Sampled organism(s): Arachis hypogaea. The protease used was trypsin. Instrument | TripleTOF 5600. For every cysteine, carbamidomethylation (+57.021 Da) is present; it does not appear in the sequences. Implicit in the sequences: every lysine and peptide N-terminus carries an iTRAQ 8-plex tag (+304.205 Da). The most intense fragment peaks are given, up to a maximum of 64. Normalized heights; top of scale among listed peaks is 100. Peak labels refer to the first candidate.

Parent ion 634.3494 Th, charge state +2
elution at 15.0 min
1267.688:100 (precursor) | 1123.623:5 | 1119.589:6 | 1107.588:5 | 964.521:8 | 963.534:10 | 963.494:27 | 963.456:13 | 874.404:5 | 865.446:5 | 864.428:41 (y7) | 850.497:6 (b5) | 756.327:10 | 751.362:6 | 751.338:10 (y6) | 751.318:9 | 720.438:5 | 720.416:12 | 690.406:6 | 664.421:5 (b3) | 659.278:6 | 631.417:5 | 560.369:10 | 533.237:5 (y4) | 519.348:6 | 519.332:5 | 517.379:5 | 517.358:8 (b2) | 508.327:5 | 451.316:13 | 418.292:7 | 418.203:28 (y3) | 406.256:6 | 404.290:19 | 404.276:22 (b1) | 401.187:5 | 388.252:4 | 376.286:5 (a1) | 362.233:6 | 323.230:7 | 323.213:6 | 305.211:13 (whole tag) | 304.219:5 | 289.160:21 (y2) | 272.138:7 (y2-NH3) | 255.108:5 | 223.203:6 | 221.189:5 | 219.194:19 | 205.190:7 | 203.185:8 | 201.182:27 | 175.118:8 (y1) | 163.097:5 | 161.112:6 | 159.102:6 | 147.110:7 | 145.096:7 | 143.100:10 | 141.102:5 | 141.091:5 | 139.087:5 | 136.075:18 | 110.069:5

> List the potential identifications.
VIFADENR (0.99)

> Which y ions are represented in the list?
y1, y2, y3, y4, y6 and y7.

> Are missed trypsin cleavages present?
The peptide contains none.